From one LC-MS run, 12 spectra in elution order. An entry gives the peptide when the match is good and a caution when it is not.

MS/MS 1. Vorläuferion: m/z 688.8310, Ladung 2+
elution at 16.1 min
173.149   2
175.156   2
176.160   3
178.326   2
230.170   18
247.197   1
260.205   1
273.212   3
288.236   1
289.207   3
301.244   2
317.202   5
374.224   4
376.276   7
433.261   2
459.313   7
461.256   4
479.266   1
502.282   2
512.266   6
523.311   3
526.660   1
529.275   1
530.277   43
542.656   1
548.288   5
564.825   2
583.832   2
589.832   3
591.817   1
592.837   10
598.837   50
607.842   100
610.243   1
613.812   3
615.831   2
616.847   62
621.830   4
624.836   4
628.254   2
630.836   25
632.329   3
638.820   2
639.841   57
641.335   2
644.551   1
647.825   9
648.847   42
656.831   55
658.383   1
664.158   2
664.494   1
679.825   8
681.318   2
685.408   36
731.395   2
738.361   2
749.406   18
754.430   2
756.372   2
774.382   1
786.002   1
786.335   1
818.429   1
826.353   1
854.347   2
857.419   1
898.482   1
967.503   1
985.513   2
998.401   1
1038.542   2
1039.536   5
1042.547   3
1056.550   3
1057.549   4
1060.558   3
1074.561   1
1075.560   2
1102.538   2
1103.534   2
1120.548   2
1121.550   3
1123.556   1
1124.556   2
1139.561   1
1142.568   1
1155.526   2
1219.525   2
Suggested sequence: [TMT6plex]-SGSS[Phospho]PEM[Oxidation]K[TMT6plex]
Probability: 0.99
Precursor mass error: +1.0 ppm
Bonds covered: 6 of 7
Residues whose order the peaks leave open: P5-E6
What each peak is:
y1 +K[TMT6plex]: 376.276
y2 +M[Oxidation]: 523.311
y4 +PE: 749.406
b1 +[TMT6plex]-S: 317.202
b2 +G: 374.224
b3 +S: 461.256
b4 +S[Phospho]: 628.254
b6 +PE: 854.347
y2-64: 459.313
y4-64: 685.408
y4-18: 731.395
y5-98: 818.429
b4-98: 530.277
b4-18: 610.243
b6-98: 756.372
a1: 289.207
a3: 433.261
a6: 826.353
parent-98^2+: 639.841
parent-64^2+: 656.831
parent-18^2+: 679.825
whole tag: 230.170

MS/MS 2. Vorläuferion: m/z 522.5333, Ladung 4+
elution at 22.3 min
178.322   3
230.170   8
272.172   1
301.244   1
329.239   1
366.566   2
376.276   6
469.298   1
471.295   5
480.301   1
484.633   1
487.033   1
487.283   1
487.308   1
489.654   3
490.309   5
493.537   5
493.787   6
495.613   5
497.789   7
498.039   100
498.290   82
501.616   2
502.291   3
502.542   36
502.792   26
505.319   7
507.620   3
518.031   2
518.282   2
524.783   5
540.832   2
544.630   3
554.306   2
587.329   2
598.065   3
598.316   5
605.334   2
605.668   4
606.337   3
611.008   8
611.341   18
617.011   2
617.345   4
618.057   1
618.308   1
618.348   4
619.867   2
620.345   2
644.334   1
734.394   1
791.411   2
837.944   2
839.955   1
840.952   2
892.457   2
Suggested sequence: [TMT6plex]-VAS[Phospho]K[TMT6plex]DRTGNDEK[TMT6plex]
Probability: 0.99
Precursor mass error: +0.6 ppm
Bonds covered: 9 of 11
Residues whose order the peaks leave open: A2-S3, K4-D5
What each peak is:
y1 +K[TMT6plex]: 376.276
y2 +E: 505.319
y3 +D: 620.345
y4 +N: 734.394
y5 +G: 791.411
y6 +T: 892.457
y7^2+ +R: 524.783
y9^3+ +K[TMT6plex]D: 507.620
b1 +[TMT6plex]-V: 329.239
y2-18: 487.308
b3-98: 469.298
b5-98^2+: 471.295
a1: 301.244
parent-98^4+: 498.039
parent-18^4+: 518.031
parent-17^4+: 518.282
whole tag: 230.170
parent-98^4+ isotope: 498.290

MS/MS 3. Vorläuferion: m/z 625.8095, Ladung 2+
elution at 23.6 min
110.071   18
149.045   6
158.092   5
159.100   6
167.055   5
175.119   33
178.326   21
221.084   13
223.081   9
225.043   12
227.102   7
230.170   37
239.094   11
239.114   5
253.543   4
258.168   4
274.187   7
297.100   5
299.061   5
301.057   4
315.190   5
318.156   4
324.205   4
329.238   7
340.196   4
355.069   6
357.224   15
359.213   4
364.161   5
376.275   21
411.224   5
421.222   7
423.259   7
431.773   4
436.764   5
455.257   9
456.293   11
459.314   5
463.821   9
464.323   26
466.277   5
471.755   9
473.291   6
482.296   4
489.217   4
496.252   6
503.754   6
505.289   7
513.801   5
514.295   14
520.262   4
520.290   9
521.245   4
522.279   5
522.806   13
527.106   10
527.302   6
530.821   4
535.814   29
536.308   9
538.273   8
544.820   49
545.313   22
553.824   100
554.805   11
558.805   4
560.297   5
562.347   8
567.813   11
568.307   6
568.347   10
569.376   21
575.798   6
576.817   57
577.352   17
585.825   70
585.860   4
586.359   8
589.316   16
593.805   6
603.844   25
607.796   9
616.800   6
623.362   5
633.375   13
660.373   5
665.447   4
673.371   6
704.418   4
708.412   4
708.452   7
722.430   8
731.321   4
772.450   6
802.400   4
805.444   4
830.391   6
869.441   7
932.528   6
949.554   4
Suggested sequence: [Acetyl]-T[Phospho]THRLVM[Oxidation]VR
Probability: 0.75
Alternatives: [Acetyl]-TT[Phospho]HRLVM[Oxidation]VR, 0.20
What each peak is for the first candidate:
y1 +R: 175.119
y2 +V: 274.187
y3 +M[Oxidation]: 421.222
y4 +V: 520.290
y5 +L: 633.375
y8^2+ +THR: 514.295
b5: 731.321
b6 +V: 830.391
b7^2+ +M[Oxidation]: 489.217
y1-17: 158.092
y3-64: 357.224
y4-64: 456.293
y5-64: 569.376
y6-17: 772.450
y7-17^2+: 455.257
y8-64^2+: 482.296
y8-18^2+: 505.289
b2-98: 227.102
b3-98: 364.161
b4-98: 520.262
a6: 802.400
parent-98^2+: 576.817
parent-64^2+: 593.805
parent-18^2+: 616.800
Imm-H: 110.071

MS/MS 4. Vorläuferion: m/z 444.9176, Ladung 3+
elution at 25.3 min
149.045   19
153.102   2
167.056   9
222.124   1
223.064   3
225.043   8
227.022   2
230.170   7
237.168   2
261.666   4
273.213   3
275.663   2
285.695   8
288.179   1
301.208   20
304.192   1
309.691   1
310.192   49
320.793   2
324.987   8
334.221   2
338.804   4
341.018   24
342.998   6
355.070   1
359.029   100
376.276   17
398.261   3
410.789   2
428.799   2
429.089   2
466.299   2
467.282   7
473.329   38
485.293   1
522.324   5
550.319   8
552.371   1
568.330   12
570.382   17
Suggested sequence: [TMT6plex]-APST[Phospho]PPPK[TMT6plex]
Probability: 0.95
Precursor mass error: +4.0 ppm
Bonds covered: 7 of 7
Residues whose order the peaks leave open: none
What each peak is:
y1 +K[TMT6plex]: 376.276
y2 +P: 473.329
y2^2+: 237.168
y3 +P: 570.382
y3^2+: 285.695
y4^2+ +P: 334.221
b1 +[TMT6plex]-A: 301.208
b2 +P: 398.261
b3 +S: 485.293
y3-18: 552.371
b3-18: 467.282
b4-98: 568.330
a1: 273.213
whole tag: 230.170

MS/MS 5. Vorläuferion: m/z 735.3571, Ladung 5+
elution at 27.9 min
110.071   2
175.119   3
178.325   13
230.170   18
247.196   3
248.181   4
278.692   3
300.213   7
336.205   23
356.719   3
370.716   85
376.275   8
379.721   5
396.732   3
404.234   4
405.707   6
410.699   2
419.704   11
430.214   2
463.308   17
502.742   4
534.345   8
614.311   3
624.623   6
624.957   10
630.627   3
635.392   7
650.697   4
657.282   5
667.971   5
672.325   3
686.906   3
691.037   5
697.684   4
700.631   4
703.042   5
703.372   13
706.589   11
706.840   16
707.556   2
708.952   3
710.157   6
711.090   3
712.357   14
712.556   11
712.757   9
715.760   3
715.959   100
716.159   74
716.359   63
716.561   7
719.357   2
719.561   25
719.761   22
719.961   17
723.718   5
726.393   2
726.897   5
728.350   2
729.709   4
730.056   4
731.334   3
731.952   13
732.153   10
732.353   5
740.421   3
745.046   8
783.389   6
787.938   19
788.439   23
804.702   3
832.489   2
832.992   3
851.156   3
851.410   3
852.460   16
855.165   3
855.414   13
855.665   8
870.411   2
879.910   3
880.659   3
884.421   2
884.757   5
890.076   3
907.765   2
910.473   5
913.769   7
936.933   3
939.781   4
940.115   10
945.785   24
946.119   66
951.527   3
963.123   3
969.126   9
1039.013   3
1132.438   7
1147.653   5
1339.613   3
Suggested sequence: [TMT6plex]-GLRDS[Phospho]PSSSEDREEDEPSSRPVTSQTASK[TMT6plex]
Probability: 0.90
Precursor mass error: +4.7 ppm
Bonds covered: 16 of 28
Residues whose order the peaks leave open: G1-R3, P6-S7, S9-E10, E13-D15, P17-R20, P21-V22, T23-Q25
What each peak is:
y1 +K[TMT6plex]: 376.275
y2 +S: 463.308
y3 +A: 534.345
y4 +T: 635.392
y7 +TSQ: 951.527
y9 +PV: 1147.653
y13^2+: 787.938
y14^2+ +E: 852.460
y17^2+ +EED: 1039.013
y18^3+ +R: 745.046
y19^3+ +D: 783.389
y21^3+ +SE: 855.414
y22^3+ +S: 884.421
y24^3+ +PS: 945.785
b3^2+ +[TMT6plex]-GLR: 278.692
b4^2+ +D: 336.205
b5^2+ +S[Phospho]: 419.704
b15^3+: 657.282
b5-98: 740.421
b5-98^2+: 370.716
b5-18^2+: 410.699
b7-18^2+: 502.742
b10-98^2+: 614.311
parent-98^5+: 715.760
parent-17^5+: 731.952
whole tag: 230.170
parent-17^5+ isotope: 732.153
parent-17^5+ 2nd isotope: 732.353
y13^2+ isotope: 788.439
y22^3+ isotope: 884.757
y24^3+ isotope: 946.119

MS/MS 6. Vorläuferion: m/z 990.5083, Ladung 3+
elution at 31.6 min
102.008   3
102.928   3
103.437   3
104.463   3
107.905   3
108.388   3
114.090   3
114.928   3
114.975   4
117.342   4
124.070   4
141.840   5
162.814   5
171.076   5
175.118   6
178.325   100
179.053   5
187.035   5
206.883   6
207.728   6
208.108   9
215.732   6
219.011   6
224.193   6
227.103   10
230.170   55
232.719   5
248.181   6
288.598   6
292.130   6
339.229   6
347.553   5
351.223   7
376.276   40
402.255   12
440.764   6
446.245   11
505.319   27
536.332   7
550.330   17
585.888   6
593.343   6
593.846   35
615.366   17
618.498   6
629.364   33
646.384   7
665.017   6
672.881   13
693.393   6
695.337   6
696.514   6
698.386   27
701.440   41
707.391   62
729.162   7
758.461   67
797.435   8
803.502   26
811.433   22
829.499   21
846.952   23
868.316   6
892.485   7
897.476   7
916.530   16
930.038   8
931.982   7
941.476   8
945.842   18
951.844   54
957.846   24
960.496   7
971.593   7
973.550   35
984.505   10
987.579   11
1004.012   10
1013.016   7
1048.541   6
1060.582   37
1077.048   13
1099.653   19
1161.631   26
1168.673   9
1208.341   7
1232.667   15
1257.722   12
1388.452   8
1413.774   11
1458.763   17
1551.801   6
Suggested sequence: [TMT6plex]-SEK[TMT6plex]PAQSASS[Phospho]PEATSGSAGPVEK[TMT6plex]
Probability: 0.98
Precursor mass error: +1.1 ppm
Bonds covered: 18 of 22
Residues whose order the peaks leave open: S1-E2, P4-A5, P11-E12, P20-V21
What each peak is:
y1 +K[TMT6plex]: 376.276
y2 +E: 505.319
y4 +PV: 701.440
y4^2+: 351.223
y5 +G: 758.461
y6 +A: 829.499
y7 +S: 916.530
y8 +G: 973.550
y9 +S: 1060.582
y10 +T: 1161.631
y11 +A: 1232.667
y13 +PE: 1458.763
b2 +[TMT6plex]-SE: 446.245
b3 +K[TMT6plex]: 803.502
b3^2+: 402.255
b5 +PA: 971.593
b6 +Q: 1099.653
b6^2+: 550.330
b7^2+ +S: 593.846
b8 +A: 1257.722
b8^2+: 629.364
b9^2+ +S: 672.881
b7-18: 1168.673
b10-98: 1413.774
b10-98^2+: 707.391
parent-98^3+: 957.846
parent-18^3+: 984.505
PE internal: 227.103
whole tag: 230.170

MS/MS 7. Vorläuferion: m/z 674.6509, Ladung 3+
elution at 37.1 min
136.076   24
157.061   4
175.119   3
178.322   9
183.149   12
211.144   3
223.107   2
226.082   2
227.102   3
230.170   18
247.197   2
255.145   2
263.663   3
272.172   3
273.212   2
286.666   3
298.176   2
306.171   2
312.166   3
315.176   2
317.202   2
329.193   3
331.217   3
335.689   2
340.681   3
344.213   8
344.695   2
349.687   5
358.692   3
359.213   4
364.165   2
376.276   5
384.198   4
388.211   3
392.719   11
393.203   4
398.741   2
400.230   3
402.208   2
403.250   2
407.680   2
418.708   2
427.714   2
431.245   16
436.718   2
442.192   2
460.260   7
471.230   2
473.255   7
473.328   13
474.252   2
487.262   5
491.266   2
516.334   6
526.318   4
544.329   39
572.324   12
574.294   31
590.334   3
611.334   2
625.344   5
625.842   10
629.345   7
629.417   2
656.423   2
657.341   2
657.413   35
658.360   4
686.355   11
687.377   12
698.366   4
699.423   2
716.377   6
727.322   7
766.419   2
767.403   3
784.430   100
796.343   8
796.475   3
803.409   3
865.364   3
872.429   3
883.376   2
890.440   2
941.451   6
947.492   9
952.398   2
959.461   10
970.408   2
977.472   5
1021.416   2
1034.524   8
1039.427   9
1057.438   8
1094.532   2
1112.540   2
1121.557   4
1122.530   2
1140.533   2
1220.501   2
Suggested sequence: [TMT6plex]-SSS[Phospho]VGSSSSYPISSAGPR
Probability: 0.55
Alternatives: [TMT6plex]-SS[Phospho]SVGSSSSYPISSAGPR, 0.40
What each peak is for the first candidate:
y1 +R: 175.119
y2 +P: 272.172
y3 +G: 329.193
y4 +A: 400.230
y5 +S: 487.262
y6 +S: 574.294
y7 +I: 687.377
y8 +P: 784.430
y8^2+: 392.719
y9 +Y: 947.492
y9^2+: 474.252
y10 +S: 1034.524
y11 +S: 1121.557
b1 +[TMT6plex]-S: 317.202
b5: 727.322
y2-17: 255.145
y3-17: 312.166
y8-18: 766.419
y8-17: 767.403
b3-98: 473.255
b4-98: 572.324
b5-98: 629.345
b6-98: 716.377
b6-18: 796.343
b7-98: 803.409
b7-18: 883.376
b8-98: 890.440
b8-18: 970.408
b9-98: 977.472
b9-18: 1057.438
b10-98: 1140.533
b10-18: 1220.501
PI-28 internal: 183.149
PI internal: 211.144
PIS internal: 298.176
Imm-Y: 136.076
whole tag: 230.170

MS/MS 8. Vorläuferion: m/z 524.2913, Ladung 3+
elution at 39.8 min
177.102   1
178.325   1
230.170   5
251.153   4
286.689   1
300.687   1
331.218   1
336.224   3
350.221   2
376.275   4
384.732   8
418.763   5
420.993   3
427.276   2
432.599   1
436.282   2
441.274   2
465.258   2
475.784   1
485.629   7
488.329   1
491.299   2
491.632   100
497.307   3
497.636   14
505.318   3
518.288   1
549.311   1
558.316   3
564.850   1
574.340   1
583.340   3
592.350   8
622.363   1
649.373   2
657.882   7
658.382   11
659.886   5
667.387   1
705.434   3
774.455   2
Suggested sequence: [TMT6plex]-DRVVS[Phospho]LSEK[TMT6plex]
Probability: 0.99
Precursor mass error: -0.8 ppm
Bonds covered: 7 of 8
Residues whose order the peaks leave open: D1-R2
What each peak is:
y1 +K[TMT6plex]: 376.275
y2 +E: 505.318
y3 +S: 592.350
y4 +L: 705.434
b2^2+ +[TMT6plex]-DR: 251.153
b3^2+ +V: 300.687
b4^2+ +V: 350.221
y3-18: 574.340
y5-98: 774.455
y8-98^2+: 564.850
b3-17: 583.340
b5-98^2+: 384.732
b6-98^2+: 441.274
b8-98^2+: 549.311
parent-98^3+: 491.632
parent-18^3+: 518.288
whole tag: 230.170

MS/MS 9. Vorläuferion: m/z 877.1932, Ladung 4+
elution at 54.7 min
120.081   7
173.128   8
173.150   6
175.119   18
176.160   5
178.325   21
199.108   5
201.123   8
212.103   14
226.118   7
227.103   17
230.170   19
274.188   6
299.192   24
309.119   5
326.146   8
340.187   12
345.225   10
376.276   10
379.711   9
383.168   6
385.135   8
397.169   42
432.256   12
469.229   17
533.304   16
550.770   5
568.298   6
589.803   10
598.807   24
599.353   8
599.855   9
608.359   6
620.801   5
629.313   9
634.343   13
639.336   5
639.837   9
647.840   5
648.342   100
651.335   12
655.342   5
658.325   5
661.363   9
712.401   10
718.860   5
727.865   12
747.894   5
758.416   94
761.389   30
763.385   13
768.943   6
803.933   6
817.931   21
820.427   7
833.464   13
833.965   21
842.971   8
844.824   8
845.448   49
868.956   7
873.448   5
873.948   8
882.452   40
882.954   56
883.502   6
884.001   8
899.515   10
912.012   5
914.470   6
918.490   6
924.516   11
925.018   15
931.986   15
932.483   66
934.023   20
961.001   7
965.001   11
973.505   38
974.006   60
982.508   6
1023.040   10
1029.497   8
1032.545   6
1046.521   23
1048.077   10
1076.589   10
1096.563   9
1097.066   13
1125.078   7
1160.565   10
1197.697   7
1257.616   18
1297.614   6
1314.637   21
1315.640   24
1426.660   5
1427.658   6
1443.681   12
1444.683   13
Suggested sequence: [TMT6plex]-S[Phospho]PGSNSK[TMT6plex]VPEIEVTVEGPNNSSPQTSAVR
Probability: 0.99
Precursor mass error: -1.9 ppm
Bonds covered: 22 of 28
Residues whose order the peaks leave open: P2-K7, P9-E10
What each peak is:
y1 +R: 175.119
y2 +V: 274.188
y3 +A: 345.225
y4 +S: 432.256
y5 +T: 533.304
y6 +Q: 661.363
y7 +P: 758.416
y7^2+: 379.711
y8 +S: 845.448
y9 +S: 932.483
y10 +N: 1046.521
y11 +N: 1160.565
y12 +P: 1257.616
y12^2+: 629.313
y13 +G: 1314.637
y14 +E: 1443.681
b1 +[TMT6plex]-S[Phospho]: 397.169
b7^2+: 598.807
b8^2+ +V: 648.342
b10^2+ +PE: 761.389
b11^2+ +I: 817.931
b12^2+ +E: 882.452
b13^2+ +V: 931.986
b14^2+ +T: 982.508
b16^2+ +VE: 1096.563
b17^2+ +G: 1125.078
y9-18: 914.470
y10-17: 1029.497
y12-17^2+: 620.801
y13-17: 1297.614
y14-17: 1426.660
b7-18^2+: 589.803
b8-98: 1197.697
b8-98^2+: 599.353
b8-18^2+: 639.336
b10-98^2+: 712.401
b11-98^2+: 768.943
b12-98^2+: 833.464
b12-18^2+: 873.448
b14-18^2+: 973.505
b14-17^2+: 974.006
b15-18^2+: 1023.040
VT-28 internal: 173.128
PE-28 internal: 199.108
VT internal: 201.123
PN internal: 212.103
PQ internal: 226.118
PE internal: 227.103
PNN internal: 326.146
PEI internal: 340.187
GPNN internal: 383.168
PEIE internal: 469.229
PEIEV internal: 568.298
whole tag: 230.170
b8-98^2+ isotope: 599.855
b12-98^2+ isotope: 833.965
b12-18^2+ isotope: 873.948
b12^2+ isotope: 882.954
b16^2+ isotope: 1097.066
y13 isotope: 1315.640
y14-17 isotope: 1427.658
y14 isotope: 1444.683

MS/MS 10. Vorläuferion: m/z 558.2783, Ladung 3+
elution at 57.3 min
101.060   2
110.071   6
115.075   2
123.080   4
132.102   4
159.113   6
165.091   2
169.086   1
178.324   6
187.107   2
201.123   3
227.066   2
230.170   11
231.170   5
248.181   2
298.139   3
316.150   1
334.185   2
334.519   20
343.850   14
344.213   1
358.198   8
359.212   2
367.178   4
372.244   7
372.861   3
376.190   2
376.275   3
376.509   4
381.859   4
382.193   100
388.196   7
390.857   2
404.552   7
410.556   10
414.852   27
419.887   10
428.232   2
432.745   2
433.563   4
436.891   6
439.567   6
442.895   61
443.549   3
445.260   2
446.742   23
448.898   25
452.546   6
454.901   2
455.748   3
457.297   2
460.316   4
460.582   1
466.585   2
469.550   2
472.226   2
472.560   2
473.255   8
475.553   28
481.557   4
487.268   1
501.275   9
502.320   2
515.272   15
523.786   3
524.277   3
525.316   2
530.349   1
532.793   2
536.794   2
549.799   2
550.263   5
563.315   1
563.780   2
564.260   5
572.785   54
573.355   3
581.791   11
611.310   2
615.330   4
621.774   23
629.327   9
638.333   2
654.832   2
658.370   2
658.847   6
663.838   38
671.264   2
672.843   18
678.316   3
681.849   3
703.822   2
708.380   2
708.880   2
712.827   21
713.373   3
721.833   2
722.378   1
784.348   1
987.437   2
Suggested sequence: [TMT6plex]-SK[TMT6plex]S[Phospho]C[Methylthio]HDLSVL
Probability: 0.60
Alternatives: [TMT6plex]-S[Phospho]K[TMT6plex]SC[Methylthio]HDLSVL, 0.40
What each peak is for the first candidate:
y1 +L: 132.102
y2 +V: 231.170
b5^2+: 564.260
b6^2+ +D: 621.774
b7^2+ +L: 678.316
b8^2+ +S: 721.833
b3-98^2+: 372.244
b4-98^2+: 446.742
b5-98^2+: 515.272
b6-98^2+: 572.785
b7-98^2+: 629.327
b8-98^2+: 672.843
b8-18^2+: 712.827
b9-98^2+: 722.378
DLS-18 internal: 298.139
DLS internal: 316.150
Imm-H: 110.071
whole tag: 230.170

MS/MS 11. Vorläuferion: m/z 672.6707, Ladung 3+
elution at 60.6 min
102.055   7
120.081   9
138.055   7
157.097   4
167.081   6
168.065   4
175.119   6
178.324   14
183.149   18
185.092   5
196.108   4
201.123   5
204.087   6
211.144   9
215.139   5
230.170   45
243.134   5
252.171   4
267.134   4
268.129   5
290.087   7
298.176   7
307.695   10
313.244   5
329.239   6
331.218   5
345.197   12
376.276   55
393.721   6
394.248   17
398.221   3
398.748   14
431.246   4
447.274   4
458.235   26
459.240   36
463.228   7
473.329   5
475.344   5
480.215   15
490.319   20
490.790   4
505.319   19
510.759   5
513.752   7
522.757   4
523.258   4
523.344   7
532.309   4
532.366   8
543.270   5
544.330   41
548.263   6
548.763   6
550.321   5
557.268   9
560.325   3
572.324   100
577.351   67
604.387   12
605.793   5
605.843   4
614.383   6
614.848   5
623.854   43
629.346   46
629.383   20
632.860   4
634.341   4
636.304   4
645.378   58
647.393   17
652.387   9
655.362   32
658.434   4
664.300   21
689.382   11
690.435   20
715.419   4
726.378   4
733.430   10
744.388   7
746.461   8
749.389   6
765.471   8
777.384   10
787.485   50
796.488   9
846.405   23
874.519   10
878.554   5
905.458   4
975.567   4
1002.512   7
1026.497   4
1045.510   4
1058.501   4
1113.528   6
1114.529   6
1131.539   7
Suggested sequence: [TMT6plex]-TC[Methylthio]PSLS[Phospho]PTSPLSNK[TMT6plex]
Probability: 0.99
Precursor mass error: +1.4 ppm
Bonds covered: 11 of 13
Residues whose order the peaks leave open: P3-S4, S6-P7
What each peak is:
y1 +K[TMT6plex]: 376.276
y2 +N: 490.319
y3 +S: 577.351
y4 +L: 690.435
y5 +P: 787.485
y5^2+: 394.248
y6 +S: 874.519
y7 +T: 975.567
b1 +[TMT6plex]-T: 331.218
b2 +C[Methylthio]: 480.215
b4 +PS: 664.300
b5 +L: 777.384
y3-17: 560.325
b6-98: 846.405
b9-98: 1131.539
a4: 636.304
a5: 749.389
PSL internal: 298.176
whole tag: 230.170

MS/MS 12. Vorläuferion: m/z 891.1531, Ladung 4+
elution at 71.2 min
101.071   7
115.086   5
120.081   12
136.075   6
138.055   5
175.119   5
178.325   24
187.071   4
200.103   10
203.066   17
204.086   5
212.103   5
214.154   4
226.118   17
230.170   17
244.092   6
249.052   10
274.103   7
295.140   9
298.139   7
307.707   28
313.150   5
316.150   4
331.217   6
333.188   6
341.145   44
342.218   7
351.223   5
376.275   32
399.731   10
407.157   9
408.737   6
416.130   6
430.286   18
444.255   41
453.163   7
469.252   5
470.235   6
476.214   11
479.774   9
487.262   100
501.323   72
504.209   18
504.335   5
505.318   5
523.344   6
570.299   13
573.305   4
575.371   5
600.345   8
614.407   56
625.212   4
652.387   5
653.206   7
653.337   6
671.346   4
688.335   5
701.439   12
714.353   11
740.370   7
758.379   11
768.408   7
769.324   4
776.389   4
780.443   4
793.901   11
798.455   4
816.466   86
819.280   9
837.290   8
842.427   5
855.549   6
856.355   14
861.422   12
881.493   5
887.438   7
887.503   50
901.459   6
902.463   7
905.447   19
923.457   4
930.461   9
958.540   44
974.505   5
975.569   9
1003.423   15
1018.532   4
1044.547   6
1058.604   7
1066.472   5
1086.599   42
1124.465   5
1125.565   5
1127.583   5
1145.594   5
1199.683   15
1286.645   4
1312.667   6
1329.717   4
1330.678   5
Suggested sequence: [TMT6plex]-TVAISDAAQLPQDYC[Methylthio]TT[Phospho]PGGTLFSTT[Phospho]PGGTR
Probability: 0.60
Alternatives: [TMT6plex]-TVAISDAAQLPQDY[Phospho]C[Methylthio]TTPGGTLFSTT[Phospho]PGGTR, 0.20; [TMT6plex]-TVAISDAAQLPQDYC[Methylthio]T[Phospho]TPGGTLFSTT[Phospho]PGGTR, 0.10
What each peak is for the first candidate:
y1 +R: 175.119
y3 +GT: 333.188
y5 +PG: 487.262
y7 +TT[Phospho]: 769.324
y8 +S: 856.355
y9 +F: 1003.423
b1 +[TMT6plex]-T: 331.217
b2 +V: 430.286
b3 +A: 501.323
b4 +I: 614.407
b5 +S: 701.439
b6 +D: 816.466
b7 +A: 887.503
b8 +A: 958.540
b9 +Q: 1086.599
b10 +L: 1199.683
y5-18: 469.252
y5-17: 470.235
y6-98: 570.299
y7-98: 671.346
y8-98: 758.379
y9-98: 905.447
y10-98: 1018.532
y14-98: 1330.678
b6-18: 798.455
a9: 1058.604
DA internal: 187.071
AQ internal: 200.103
SD internal: 203.066
PGG internal: 212.103
PQ internal: 226.118
QD internal: 244.092
SDA internal: 274.103
ISD-18 internal: 298.139
PGGT internal: 313.150
ISD internal: 316.150
PQD internal: 341.145
QDY internal: 407.157
PQDY internal: 504.209
PGGTLF internal: 573.305
PQDYC[Methylthio] internal: 653.206
Imm-Q: 101.071
Imm-F: 120.081
Imm-Y: 136.075
whole tag: 230.170

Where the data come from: The sample was prepared from Mus musculus. The sample: strain: C57BL/6J; material: quadriceps muscle; extract: TiO2 phosphopeptide enrichment (acetyl-lysine flow-through); sex: male; mixed groups: young, aged, aged + Corylin, pooled reference. Digestion was done with trypsin. Data acquired on Orbitrap Fusion Lumos.